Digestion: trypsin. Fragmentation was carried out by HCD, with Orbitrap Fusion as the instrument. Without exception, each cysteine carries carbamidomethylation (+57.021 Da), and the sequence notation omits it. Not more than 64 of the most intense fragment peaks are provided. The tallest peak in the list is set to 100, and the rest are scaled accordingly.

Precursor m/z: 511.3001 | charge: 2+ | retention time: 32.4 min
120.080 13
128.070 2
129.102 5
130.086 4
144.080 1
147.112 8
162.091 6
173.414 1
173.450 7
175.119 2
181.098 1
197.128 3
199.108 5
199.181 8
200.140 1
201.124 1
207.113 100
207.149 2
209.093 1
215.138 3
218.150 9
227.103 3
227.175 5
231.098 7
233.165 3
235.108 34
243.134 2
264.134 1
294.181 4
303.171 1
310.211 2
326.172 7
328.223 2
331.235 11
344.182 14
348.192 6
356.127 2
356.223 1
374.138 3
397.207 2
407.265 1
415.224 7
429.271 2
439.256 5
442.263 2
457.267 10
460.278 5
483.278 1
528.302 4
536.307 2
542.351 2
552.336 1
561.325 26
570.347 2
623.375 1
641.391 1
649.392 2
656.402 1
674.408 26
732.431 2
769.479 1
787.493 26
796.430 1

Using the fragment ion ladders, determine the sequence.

Neutral precursor mass: 1020.586 Da, from m/z 511.3001 at charge 2+.

y series from the C-terminal end, starting value H2O + H+ (19.018):
y1 147.112: +128.094 = K
y2 218.150: +71.038 = A
y3 331.235: +113.085 = L/I
y4 460.278: +129.043 = E
y5 561.325: +101.047 = T
y6 674.408: +113.083 = L/I
y7 787.493: +113.085 = L/I
Interval from the last y ion to the full peptide (MH+): 234.10 = a gap consistent with A + Y, or F + S, or H + P

b-ion ladder, read starting at the N-terminus, from a single proton (1.007):
b2 235.108: +234.101 = a gap consistent with A + Y, or F + S, or H + P
b3 348.192: +113.084 = L/I

Result: <234.101>LLTELAK, incomplete where a mass is shown. Mass does not tell L from I, so L stands for either.

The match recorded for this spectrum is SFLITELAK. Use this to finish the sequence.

234.101 Da is SF, whose residues add up to 234.100.
The peptide's calculated mass is 1020.586 Da.

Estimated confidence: secure, 99%
Fragment matches: [(147.112, "y1 +K"), (218.150, "y2 +A"), (331.235, "y3 +L"), (460.278, "y4 +E"), (561.325, "y5 +T"), (674.408, "y6 +I"), (787.493, "y7 +L"), (235.108, "b2 +SF"), (348.192, "b3 +L"), (129.102, "y1-H2O"), (130.086, "y1-NH3"), (200.140, "y2-H2O"), (201.124, "y2-NH3"), (442.263, "y4-H2O"), (656.402, "y6-H2O"), (769.479, "y7-H2O"), (207.113, "a2"), (197.128, "int IT-H2O"), (199.181, "int LI-CO"), (215.138, "int IT"), (227.175, "int LI"), (231.098, "int TE"), (243.134, "int EL"), (310.211, "int LIT-H2O"), (326.172, "int ITE-H2O"), (328.223, "int LIT"), (344.182, "int ITE"), (457.267, "int LITE"), (120.080, "imm. F")]